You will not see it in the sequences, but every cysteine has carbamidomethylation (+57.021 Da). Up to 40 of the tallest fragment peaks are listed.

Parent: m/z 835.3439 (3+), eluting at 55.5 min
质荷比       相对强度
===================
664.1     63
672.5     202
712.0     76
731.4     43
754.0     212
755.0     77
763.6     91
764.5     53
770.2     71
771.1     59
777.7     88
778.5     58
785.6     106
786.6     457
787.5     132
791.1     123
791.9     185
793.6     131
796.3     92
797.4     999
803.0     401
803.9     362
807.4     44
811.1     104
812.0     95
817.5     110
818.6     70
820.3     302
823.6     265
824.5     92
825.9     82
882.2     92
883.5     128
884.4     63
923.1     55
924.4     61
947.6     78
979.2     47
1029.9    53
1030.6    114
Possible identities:
  ESNSNQCVYAAHNS[+79.9663]VVIDECK [about even, 50%]
  ESNS[+79.9663]NQCVYAAHNSVVIDECK [less likely, 15%]
  ES[+79.9663]NSNQCVYAAHNSVVIDECK [less likely, 15%]
  ESNSNQCVY[+79.9663]AAHNSVVIDECK [less likely, 10%]
The fragments leave the site open.
Precursor neutral mass: 2503.010 Da
Fragment ions for the leading candidate: 712.0 -> y12++, 793.6 -> y13++, 923.1 -> y15++, 820.3 -> b7, 672.5 -> b12-H2O++, 763.6 -> y6 or y19+++, 803.0 -> p-H3PO4+++

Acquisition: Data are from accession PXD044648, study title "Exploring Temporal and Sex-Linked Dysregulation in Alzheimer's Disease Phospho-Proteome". Species sampled: Mus musculus. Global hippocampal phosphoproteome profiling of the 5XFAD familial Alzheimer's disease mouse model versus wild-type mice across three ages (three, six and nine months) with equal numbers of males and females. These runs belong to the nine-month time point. Recorded for this sample: material: hippocampus; time: 9 months of age; extract: TiO2-enriched phosphopeptides. The proteins had been digested by trypsin. Fragmentation was carried out by CID, with LTQ Orbitrap Elite as the instrument. Fragment masses are of low resolution, good to about 0.5 m/z.